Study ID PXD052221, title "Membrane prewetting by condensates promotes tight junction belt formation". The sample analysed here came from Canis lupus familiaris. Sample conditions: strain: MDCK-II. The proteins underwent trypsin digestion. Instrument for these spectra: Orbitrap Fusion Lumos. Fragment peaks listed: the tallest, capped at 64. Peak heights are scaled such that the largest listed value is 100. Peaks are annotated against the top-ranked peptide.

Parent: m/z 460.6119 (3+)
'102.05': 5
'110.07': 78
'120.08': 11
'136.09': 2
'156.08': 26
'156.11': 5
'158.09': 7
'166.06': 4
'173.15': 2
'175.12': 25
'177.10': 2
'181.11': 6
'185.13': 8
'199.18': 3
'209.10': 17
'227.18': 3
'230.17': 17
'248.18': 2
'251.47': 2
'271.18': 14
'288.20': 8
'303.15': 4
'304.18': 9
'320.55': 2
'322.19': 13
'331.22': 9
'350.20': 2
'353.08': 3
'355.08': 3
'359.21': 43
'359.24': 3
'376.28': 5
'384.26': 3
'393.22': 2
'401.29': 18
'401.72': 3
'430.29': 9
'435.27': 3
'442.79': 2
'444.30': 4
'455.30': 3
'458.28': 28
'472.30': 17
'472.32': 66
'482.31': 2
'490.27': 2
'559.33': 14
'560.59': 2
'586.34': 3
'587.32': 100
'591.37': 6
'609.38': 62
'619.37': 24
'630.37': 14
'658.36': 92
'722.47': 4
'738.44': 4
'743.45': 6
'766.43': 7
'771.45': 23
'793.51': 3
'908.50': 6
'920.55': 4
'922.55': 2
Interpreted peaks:
| m/z | ion |
|---|---|
| 175.12 | y1 |
| 288.20 | y2 |
| 401.29 | y3 |
| 472.32 | y4 |
| 609.38 | y5 |
| 722.47 | y6 |
| 793.51 | y7 |
| 922.55 | y8 |
| 359.21 | b1 |
| 458.28 | b2 |
| 587.32 | b3 |
| 658.36 | b4 |
| 771.45 | b5 |
| 908.50 | b6 |
| 490.27 | b7^2 |
| 158.09 | y1-17 |
| 271.18 | y2-17 |
| 384.26 | y3-17 |
| 455.30 | y4-17 |
| 331.22 | a1 |
| 430.29 | a2 |
| 559.33 | a3 |
| 630.37 | a4 |
| 743.45 | a5 |
| 181.11 | internal HA-28 |
| 185.13 | internal AI |
| 199.18 | internal IL-28 |
| 209.10 | internal HA |
| 227.18 | internal IL |
| 322.19 | internal AIH |
| 393.22 | internal AIHA |
| 435.27 | internal IHAI |
| 102.05 | E immonium |
| 110.07 | H immonium |
| 230.17 | whole tag |
Peptide: [+229.1629]-EVEAIHAILR
Confidence: secure, 99%
Molecular formula: C59[13C]4H107N16[15N]O17; Share of listed intensity explained: 81%; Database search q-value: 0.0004; Protein: Ataxin 3 (TRIP11, A0A8C0SU42); Position in protein: 147-156